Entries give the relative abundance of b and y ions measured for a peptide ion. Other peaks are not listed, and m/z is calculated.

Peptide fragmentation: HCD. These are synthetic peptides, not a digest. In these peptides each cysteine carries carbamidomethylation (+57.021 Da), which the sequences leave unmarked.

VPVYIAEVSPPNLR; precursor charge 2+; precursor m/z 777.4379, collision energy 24
175.119 ... 4% = y1
197.128 ... 24% = b2
288.203 ... 1% = y2
296.197 ... 22% = b3
459.260 ... 32% = b4
499.299 ... 4% = y4
572.344 ... 37% = b5
596.352 ... 100% = y5
629.843 ... 3% = y11++
643.381 ... 21% = b6
679.377 ... 2% = y12++
683.383 ... 82% = y6
727.904 ... 31% = y13++
772.424 ... 39% = b7
782.452 ... 35% = y7
871.492 ... 30% = b8
911.495 ... 33% = y8
958.524 ... 18% = b9
982.532 ... 64% = y9
1095.616 ... 25% = y10
1258.679 ... 20% = y11
1357.747 ... 8% = y12

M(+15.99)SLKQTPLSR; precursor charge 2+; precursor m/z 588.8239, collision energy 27
175.119 ... 15% = y1
235.075 ... 32% = b2
262.151 ... 5% = y2
348.159 ... 36% = b3
415.248 ... 15% = y7++
471.790 ... 15% = y8++
472.288 ... 46% = y4
476.254 ... 8% = b4
515.306 ... 11% = y9++
573.336 ... 47% = y5
604.312 ... 12% = b5
701.394 ... 100% = y6
705.360 ... 14% = b6
829.489 ... 68% = y7
915.497 ... 4% = b8
942.573 ... 19% = y8
1002.529 ... 7% = b9
1029.605 ... 9% = y9

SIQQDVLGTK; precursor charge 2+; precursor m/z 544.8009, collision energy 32
147.113 ... 12% = y1
201.123 ... 45% = b2
248.160 ... 9% = y2
305.182 ... 55% = y3
329.182 ... 11% = b3
418.266 ... 46% = y4
444.743 ... 16% = y8++
457.241 ... 2% = b4
501.285 ... 2% = y9++
517.334 ... 20% = y5
572.267 ... 2% = b5
632.361 ... 43% = y6
760.420 ... 65% = y7
888.479 ... 100% = y8

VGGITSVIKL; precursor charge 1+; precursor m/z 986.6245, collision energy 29
214.119 ... 8% = b3
260.197 ... 35% = y2
327.203 ... 22% = b4
373.281 ... 25% = y3
428.250 ... 23% = b5
472.349 ... 20% = y4
515.282 ... 60% = b6
559.381 ... 31% = y5
614.351 ... 100% = b7
660.429 ... 29% = y6
727.435 ... 48% = b8
773.513 ... 3% = y7
830.535 ... 8% = y8
855.530 ... 15% = b9
887.556 ... 8% = y9

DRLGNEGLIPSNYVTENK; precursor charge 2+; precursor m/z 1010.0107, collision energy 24
147.113 ... 4% = y1
261.156 ... 20% = y2
390.198 ... 5% = y3
491.246 ... 17% = y4
590.314 ... 5% = y5
685.326 ... 7% = b6
715.357 ... 6% = b13++
753.378 ... 3% = y6
815.415 ... 3% = b15++
855.432 ... 8% = b8
879.936 ... 2% = b16++
936.958 ... 3% = b17++
952.497 ... 34% = y17++
968.516 ... 100% = b9
1051.505 ... 58% = y9
1152.601 ... 2% = b11
1164.589 ... 5% = y10
1266.644 ... 5% = b12
1334.695 ... 6% = y12
1429.707 ... 5% = b13
1528.775 ... 17% = b14
1629.823 ... 4% = b15
1758.866 ... 7% = b16

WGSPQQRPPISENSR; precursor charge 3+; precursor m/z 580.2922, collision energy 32
175.119 ... 2% = y1
244.108 ... 11% = b2
331.140 ... 9% = b3
376.194 ... 3% = y3
450.233 ... 4% = y8++
505.237 ... 1% = y4
528.283 ... 9% = y9++
592.313 ... 20% = y10++
656.342 ... 20% = y11++
704.868 ... 100% = y12++
748.384 ... 37% = y13++
776.895 ... 99% = y14++
802.405 ... 3% = y7
899.458 ... 9% = y8

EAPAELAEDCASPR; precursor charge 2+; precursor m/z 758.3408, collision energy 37
175.119 ... 10% = y1
201.087 ... 15% = b2
272.172 ... 20% = y2
298.140 ... 90% = b3
359.204 ... 11% = y3
369.177 ... 7% = b4
430.241 ... 8% = y4
498.219 ... 4% = b5
590.271 ... 54% = y5
611.304 ... 4% = b6
658.301 ... 2% = y12++
705.298 ... 32% = y6
834.341 ... 42% = y7
905.378 ... 100% = y8
1018.462 ... 61% = y9
1147.505 ... 39% = y10
1218.542 ... 33% = y11
1315.595 ... 11% = y12